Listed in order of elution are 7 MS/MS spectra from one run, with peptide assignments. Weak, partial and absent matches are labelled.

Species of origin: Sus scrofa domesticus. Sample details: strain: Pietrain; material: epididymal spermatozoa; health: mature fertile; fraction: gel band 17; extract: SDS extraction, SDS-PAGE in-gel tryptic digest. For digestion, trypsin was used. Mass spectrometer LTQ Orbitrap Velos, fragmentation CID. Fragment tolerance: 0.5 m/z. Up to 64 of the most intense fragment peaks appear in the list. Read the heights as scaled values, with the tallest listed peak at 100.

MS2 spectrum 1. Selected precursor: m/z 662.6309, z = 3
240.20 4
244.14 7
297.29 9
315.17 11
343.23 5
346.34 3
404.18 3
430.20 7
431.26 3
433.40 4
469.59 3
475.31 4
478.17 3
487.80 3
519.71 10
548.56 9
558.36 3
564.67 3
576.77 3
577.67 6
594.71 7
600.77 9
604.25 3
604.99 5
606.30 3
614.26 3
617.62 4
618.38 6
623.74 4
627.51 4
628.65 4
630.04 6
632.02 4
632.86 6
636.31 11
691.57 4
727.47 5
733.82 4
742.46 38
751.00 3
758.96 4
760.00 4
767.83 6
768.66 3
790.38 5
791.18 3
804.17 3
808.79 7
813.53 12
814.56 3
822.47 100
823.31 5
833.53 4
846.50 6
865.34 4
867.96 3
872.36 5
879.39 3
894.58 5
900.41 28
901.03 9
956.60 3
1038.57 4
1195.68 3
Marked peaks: y8 (1038.57) | y8 2+ (519.71) | y12 2+ (742.46) | y13 2+ (822.47) | y13 3+ (548.56) | y15 2+ (900.41) | y15 3+ (600.77) | b3 (244.14) | b4 (343.23) | b6 (604.25) | b8 (833.53) | y13-H2O 2+ (813.53) | a4 (315.17)
Assignment: GEGVC[+57.0215]TTQN[+0.9840]SQQC[+57.0215]M[+15.9949]LKK - 50%; alternatively GEGVC[+57.0215]TTQ[+0.9840]NSQQC[+57.0215]M[+15.9949]LKK - 45%
Protein match: Acrosomal vesicle protein 1 (ACRV1, D3K5J6)

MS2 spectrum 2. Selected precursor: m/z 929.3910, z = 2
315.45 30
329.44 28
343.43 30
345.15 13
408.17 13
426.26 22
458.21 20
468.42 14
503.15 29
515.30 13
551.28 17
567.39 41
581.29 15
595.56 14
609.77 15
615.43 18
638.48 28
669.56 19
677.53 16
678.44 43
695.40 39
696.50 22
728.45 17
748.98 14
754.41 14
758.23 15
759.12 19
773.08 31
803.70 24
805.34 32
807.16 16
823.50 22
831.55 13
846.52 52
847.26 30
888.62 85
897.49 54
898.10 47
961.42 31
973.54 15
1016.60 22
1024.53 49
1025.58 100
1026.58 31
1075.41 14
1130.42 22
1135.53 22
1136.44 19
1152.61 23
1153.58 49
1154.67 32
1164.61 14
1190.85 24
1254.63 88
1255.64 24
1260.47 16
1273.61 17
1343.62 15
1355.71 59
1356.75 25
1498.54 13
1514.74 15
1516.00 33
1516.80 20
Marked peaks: y4 (567.39) | y5 (695.40) | y6 (823.50) | y8 (1025.58) | y9 (1153.58) | y10 (1254.63) | y11 (1355.71) | b4 (343.43) | b5 (503.15) | y11-H2O 2+ (669.56) | b12-H2O (1273.61) | y11 2+ or y5-NH3 (678.44) | a11 or y9-H2O (1135.53) | y5 M+1 (696.50) | y8 M+1 (1026.58) | y9 M+1 (1154.67) | y10 M+1 (1255.64) | y11 M+1 (1356.75)
Assignment: GEGVC[+57.0215]TTQN[+0.9840]SQQC[+57.0215]M[+15.9949]LK - 50%; alternatively GEGVC[+57.0215]TTQ[+0.9840]NSQQC[+57.0215]M[+15.9949]LK - 40%; alternatively GEGVC[+57.0215]TTQNSQ[+0.9840]QC[+57.0215]M[+15.9949]LK - 5%
Protein match: Acrosomal vesicle protein 1 (ACRV1, D3K5J6)

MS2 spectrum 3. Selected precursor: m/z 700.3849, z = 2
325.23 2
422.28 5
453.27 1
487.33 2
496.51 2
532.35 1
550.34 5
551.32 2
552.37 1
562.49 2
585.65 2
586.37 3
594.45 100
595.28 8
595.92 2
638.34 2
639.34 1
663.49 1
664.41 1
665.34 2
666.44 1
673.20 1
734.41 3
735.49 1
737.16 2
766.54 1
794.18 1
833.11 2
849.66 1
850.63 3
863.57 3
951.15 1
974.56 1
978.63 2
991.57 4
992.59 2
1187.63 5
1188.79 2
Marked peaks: y3 (422.28) | y4 (550.34) | y6 (734.41) | y7 (863.57) | y8 (991.57) | y10 (1187.63) | y10 2+ (594.45) | b8 (850.63) | b9 (978.63) | y6 M+1 (735.49) | y8 M+1 (992.59) | y10 M+1 (1188.79)
Assignment: VIPVQQ[+0.9840]AIQM[+15.9949]QK - 80%; alternatively VIPVQQAIQ[+0.9840]M[+15.9949]QK - 10%; alternatively VIPVQ[+0.9840]QAIQM[+15.9949]QK - 5%
Protein match: Uncharacterized protein (A0A8D0JYD7)

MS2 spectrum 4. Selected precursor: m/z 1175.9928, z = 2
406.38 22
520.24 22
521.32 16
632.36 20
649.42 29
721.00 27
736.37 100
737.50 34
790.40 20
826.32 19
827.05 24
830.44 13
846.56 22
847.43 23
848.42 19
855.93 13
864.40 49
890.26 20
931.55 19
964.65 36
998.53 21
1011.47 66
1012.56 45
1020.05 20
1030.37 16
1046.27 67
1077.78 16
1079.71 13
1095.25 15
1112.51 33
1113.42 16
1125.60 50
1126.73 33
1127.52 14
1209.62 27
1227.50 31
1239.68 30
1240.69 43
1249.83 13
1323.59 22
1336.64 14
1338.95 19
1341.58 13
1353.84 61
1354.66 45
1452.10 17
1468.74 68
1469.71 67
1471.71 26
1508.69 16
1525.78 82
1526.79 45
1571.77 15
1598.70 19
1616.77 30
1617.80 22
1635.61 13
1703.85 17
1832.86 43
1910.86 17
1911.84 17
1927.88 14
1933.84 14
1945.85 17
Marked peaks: y5 (649.42) | y6 (736.37) | y7 (864.40) | y8 (1011.47) | y9 (1125.60) | y10 (1239.68) | y11 (1353.84) | y12 (1468.74) | y13 (1525.78) | y17 (1927.88) | y17 2+ (964.65) | y18 2+ (1046.27) | b7 (826.32) | b9 (998.53) | b10 (1112.51) | b17 (1945.85) | y5-NH3 (632.36) | y7-H2O (846.56) | y7-NH3 (847.43) | y11-NH3 (1336.64) | y13-NH3 (1508.69) | y17-NH3 (1910.86) | b11-NH3 (1209.62) | b12-NH3 (1323.59) | b14-NH3 (1598.70) | y3 or b3-H2O (406.38) | y4 or b5-H2O (520.24) | y6 M+1 (737.50) | y8 M+1 (1012.56) | b10 M+1 (1113.42) | y9 M+1 (1126.73) | y11 M+1 (1354.66) | y12 M+1 (1469.71) | y13 M+1 (1526.79) | y17-NH3 M+1 (1911.84)
Assignment: FIYGGC[+57.0215]QGN[+0.9840]NNNFQSENVC[+57.0215]K - 65%; alternatively FIYGGC[+57.0215]QGNN[+0.9840]NNFQSENVC[+57.0215]K - 25%

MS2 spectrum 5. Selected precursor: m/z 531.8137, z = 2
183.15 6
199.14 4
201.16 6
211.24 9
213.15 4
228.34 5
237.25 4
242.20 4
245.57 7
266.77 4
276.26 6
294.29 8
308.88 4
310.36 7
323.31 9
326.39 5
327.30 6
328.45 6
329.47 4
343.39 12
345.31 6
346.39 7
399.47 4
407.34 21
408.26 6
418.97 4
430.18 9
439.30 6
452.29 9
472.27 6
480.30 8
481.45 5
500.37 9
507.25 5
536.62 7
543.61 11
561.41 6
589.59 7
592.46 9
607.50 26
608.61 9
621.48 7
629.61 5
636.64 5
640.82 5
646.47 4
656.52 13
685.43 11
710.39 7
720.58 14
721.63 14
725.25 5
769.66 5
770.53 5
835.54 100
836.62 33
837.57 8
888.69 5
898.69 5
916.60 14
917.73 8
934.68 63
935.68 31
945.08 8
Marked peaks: y2 (294.29) | y3 (407.34) | y5 (607.50) | y6 (720.58) | y7 (835.54) | y8 (934.68) | b2 (228.34) | b3 (343.39) | b6 (656.52) | b7 (769.66) | b8 (916.60) | b2-NH3 (211.24) | b3-NH3 (326.39) | b4-NH3 (439.30) | b8-H2O (898.69) | a8 (888.69) | y3 M+1 (408.26) | y5 M+1 (608.61) | y7 M+1 (836.62) | y8 M+1 (935.68)
Assignment: KVN[+0.9840]LAELFK - 99%
Elemental formula: C50H83N11O14
Precursor error: +0.7 ppm

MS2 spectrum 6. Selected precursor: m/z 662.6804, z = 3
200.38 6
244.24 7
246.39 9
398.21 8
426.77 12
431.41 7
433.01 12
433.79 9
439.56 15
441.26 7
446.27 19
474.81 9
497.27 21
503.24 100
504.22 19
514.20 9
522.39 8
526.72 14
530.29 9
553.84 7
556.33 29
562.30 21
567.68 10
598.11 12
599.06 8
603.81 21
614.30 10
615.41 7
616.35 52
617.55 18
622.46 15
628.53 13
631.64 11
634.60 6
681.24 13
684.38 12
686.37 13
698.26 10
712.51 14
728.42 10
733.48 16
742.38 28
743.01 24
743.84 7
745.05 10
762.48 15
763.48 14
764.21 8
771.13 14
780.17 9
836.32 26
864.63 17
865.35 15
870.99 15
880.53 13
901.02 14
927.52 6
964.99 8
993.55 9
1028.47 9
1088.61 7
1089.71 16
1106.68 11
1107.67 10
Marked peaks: y4 (446.27) | y5 (503.24) | y6 (616.35) | y7 (763.48) | y8 (864.63) | y8 2+ (433.01) | y10 (1106.68) | y10 2+ (553.84) | b6 (556.33) | b7 (684.38) | b9 (880.53) | b14 2+ (742.38) | b15 2+ (771.13) | b17 2+ (870.99) | y10-H2O (1088.61) | b14-H2O 2+ (733.48) | y9 2+ or b10 2+ (497.27) | y9 or b10 (993.55) | y5 M+1 (504.22) | y6 M+1 (617.55)
Assignment: KPASN[+0.9840]GQPVLETFIGEAAR - 90%; alternatively KPASNGQ[+0.9840]PVLETFIGEAAR - 5%
Elemental formula: C87H140N24O29
Precursor error: -1.2 ppm
Protein match: Actin like 9 (ACTL9, A0A4X1VLN3)

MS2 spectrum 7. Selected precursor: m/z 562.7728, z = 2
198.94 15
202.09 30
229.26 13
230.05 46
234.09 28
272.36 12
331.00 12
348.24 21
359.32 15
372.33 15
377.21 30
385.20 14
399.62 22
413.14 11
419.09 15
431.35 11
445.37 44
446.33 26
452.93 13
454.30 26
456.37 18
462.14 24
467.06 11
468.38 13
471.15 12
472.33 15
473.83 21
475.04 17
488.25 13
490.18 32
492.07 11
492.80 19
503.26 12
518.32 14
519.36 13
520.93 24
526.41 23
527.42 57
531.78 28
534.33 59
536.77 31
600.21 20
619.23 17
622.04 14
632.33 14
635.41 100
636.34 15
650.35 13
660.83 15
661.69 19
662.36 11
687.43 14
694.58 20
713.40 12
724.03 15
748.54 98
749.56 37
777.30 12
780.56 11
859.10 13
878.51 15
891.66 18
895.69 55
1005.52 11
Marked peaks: y2 (234.09) | y3 (348.24) | y4 (534.33) | y5 (635.41) | y6 (748.54) | y7 (895.69) | b2 (230.05) | b3 (377.21) | b4 (490.18) | b6 (777.30) | y7-NH3 (878.51) | b3-H2O (359.32) | b4-H2O (472.33) | a2 (202.09) | y5 M+1 (636.34) | y6 M+1 (749.56)
Assignment: N[+0.9840]NFLTWNSK - 60%; alternatively NN[+0.9840]FLTWNSK - 35%